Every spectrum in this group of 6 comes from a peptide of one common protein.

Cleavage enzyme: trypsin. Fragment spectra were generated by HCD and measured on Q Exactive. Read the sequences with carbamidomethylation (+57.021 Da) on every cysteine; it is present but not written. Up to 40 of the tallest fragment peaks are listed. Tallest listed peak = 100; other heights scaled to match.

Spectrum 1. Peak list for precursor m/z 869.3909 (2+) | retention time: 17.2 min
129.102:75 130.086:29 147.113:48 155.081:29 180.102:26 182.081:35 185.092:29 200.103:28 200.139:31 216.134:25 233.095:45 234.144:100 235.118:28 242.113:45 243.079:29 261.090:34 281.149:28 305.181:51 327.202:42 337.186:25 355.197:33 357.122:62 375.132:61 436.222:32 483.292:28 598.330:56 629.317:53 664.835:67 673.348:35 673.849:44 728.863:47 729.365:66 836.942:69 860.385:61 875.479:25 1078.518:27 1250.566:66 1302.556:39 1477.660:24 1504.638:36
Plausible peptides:
#1 EMNIGDDRLEEMASK | high, 99%
Fragment ions: 234.144 y2+, 129.102 y1-H2O+, 1250.566 y11+, 357.122 b3-H2O+, 860.385 precursor-H2O++, 375.132 b3+, 305.181 y3+, 147.113 y1+, 233.095 a2+, 1302.556 b11+, 1504.638 b13+, 261.090 b2+, 436.222 y4+, 130.086 y1-NH3+, 243.079 b2-H2O+, 1078.518 y9+, 216.134 y2-H2O+

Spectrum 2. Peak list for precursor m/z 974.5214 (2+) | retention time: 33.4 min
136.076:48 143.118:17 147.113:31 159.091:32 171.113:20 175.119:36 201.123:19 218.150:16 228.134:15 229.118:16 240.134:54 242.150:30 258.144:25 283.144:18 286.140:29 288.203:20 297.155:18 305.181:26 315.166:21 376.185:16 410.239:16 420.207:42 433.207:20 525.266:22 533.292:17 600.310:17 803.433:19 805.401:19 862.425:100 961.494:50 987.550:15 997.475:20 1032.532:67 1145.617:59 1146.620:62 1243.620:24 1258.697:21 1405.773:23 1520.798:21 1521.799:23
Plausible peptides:
#1 EKGIDFILAVGGGSAIDSAK | high, 99%
Fragment ions: 862.425 y10+, 1032.532 y12+, 1146.620 y13+ isotope, 1145.617 y13+, 240.134 b2-H2O+, 961.494 y11+, 420.207 y4+, 147.113 y1+, 286.140 int. GID, 305.181 y3+, 258.144 b2+, 1405.773 y15+, 1521.799 y16+ isotope, 525.266 b5-H2O+, 1520.798 y16+, 1258.697 y14+, 315.166 b3+, 171.113 int. GI, 433.207 int. GIDF, 803.433 b7+, 201.123 y2-NH3+, 805.401 y9+, 297.155 b3-H2O+, 143.118 int. GI-CO, 533.292 y5+, 376.185 int. IDF, 229.118 int. ID, 410.239 b4-H2O+, 218.150 y2+, 228.134 int. AVG, 987.550 b9+

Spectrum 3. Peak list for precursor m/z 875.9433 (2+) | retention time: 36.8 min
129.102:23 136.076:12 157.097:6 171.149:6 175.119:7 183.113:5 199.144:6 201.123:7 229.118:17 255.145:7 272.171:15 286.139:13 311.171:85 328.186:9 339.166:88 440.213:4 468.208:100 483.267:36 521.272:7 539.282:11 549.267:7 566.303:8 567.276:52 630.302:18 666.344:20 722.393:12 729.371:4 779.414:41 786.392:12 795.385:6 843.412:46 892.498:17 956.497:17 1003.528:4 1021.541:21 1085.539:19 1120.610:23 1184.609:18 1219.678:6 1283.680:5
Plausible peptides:
#1 [-17.0265]-QAGVEVVELGGVM[+15.9949]PNPR | high, 99%
Fragment ions: 468.208 b5+, 339.166 b4+, 311.171 a4+, 567.276 b6+, 843.412 y8+, 779.414 y8-CH4SO+, 483.267 y4+, 1120.610 y11-CH4SO+, 129.102 int. GV-CO, 1021.541 y10-CH4SO+, 666.344 b7+, 1085.539 y10+, 1184.609 y11+, 630.302 y5+, 956.497 y9+, 892.498 y9-CH4SO+, 229.118 int. VE, 272.171 y2+, 286.139 int. GVE, 786.392 y7+, 722.393 y7-CH4SO+, 539.282 a6+, 328.186 int. VEV, 566.303 y5-CH4SO+, 201.123 int. VE-CO, 175.119 y1+, 255.145 y2-NH3+, 549.267 b6-H2O+, 795.385 b8+, 171.149 int. VV-CO, 157.097 int. GV, 1219.678 y12-CH4SO+, 199.144 int. VV, 1283.680 y12+, 729.371 y6+, 440.213 a5+

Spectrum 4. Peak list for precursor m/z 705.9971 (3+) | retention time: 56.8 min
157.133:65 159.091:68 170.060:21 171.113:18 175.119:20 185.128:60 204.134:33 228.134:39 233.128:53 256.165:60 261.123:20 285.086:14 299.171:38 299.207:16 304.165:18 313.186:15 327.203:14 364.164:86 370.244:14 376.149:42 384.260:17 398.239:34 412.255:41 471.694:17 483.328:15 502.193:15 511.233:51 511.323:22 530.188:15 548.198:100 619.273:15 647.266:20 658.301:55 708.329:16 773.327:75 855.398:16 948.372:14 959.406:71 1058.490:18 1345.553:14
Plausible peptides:
#1 AIAVGVPYDGDVWDFFCGK | high, 99%
Fragment ions: 548.198 int. PYDGD, 364.164 y3+, 773.327 y6+, 959.406 y7+, 159.091 immonium W, 157.133 a2+, 256.165 b3+, 185.128 b2+, 658.301 y5+, 233.128 int. PY-CO, 511.233 y4+, 376.149 int. PYD, 412.255 b5+, 228.134 int. AVG, 204.134 y2+, 511.323 b6+, 261.123 int. PY, 647.266 int. PYDGDV, 171.113 int. AV, 1058.490 precursor++, 471.694 y7-NH3++, 384.260 a5+, 483.328 a6+, 327.203 int. AVGV, 1345.553 y11+

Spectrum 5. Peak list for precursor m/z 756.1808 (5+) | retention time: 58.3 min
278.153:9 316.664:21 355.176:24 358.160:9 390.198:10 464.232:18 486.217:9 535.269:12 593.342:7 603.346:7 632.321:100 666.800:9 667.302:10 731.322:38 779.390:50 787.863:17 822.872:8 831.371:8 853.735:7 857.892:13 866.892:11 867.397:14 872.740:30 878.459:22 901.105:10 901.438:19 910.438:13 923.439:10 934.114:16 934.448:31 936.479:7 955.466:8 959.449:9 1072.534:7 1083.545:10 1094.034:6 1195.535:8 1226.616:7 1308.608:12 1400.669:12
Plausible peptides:
#1 IEDWASHNIEHEISAIYDVAHGAGLAVVFPAWMK | fairly high, 90%
Fragment ions: 632.321 y5+, 779.390 y6+, 731.322 b12++, 934.448 b26+++ isotope, 872.740 b24+++, 355.176 int. PAW, 878.459 y7+, 316.664 y5++, 464.232 y3+, 787.863 b13++, 934.114 b26+++, 867.397 b15++ isotope, 910.438 b25+++, 857.892 b15-H2O++, 1400.669 b26++, 1308.608 b24++, 535.269 y4+, 866.892 b15++, 667.302 b11++ isotope, 923.439 b16++, 390.198 y6++, 666.800 b11++, 486.217 int. PAWM, 358.160 b3+, 278.153 y2+, 1195.535 b10+, 822.872 b14-NH3++, 853.735 b23+++

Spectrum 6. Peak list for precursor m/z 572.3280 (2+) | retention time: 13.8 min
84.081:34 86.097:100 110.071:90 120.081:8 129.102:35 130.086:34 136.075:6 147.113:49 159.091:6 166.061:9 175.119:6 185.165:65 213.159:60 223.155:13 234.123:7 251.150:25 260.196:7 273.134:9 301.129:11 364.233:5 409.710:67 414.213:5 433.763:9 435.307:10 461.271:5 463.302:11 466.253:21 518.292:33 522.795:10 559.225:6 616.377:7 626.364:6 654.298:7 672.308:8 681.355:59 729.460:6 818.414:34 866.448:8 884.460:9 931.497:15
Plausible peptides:
#1 VLLHYGGGSIK | high, 99%
Fragment ions: 86.097 immonium L/I, 110.071 immonium H, 409.710 y8++, 185.165 a2+, 213.159 b2+, 681.355 y7+, 147.113 y1+, 129.102 y1-H2O+, 818.414 y8+, 84.081 immonium K-NH3, 130.086 y1-NH3+, 518.292 y6+, 251.150 int. LH, 466.253 y9++, 931.497 y9+, 223.155 int. LH-CO, 301.129 int. HY, 463.302 b4+, 435.307 a4+, 522.795 y10++, 273.134 int. HY-CO, 884.460 b9+, 866.448 b9-H2O+, 260.196 y2+, 136.075 immonium Y, 626.364 b5+, 414.213 int. LHY, 364.233 int. LLH, 461.271 y5+

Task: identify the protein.
Iron-containing alcohol dehydrogenase (Cthe_0101, A3DBL3, Acetivibrio thermocellus).

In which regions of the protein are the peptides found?
VLLHYGGGSIK (33-43), QAGVEVVELGGVMPNPR (57-73), EKGIDFILAVGGGSAIDSAK (86-105), AIAVGVPYDGDVWDFFCGK (106-124), IEDWASHNIEHEISAIYDVAHGAGLAVVFPAWMK (261-294), EMNIGDDRLEEMASK (347-361).

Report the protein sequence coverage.
Residue count: 116 covered of 389 total (30%).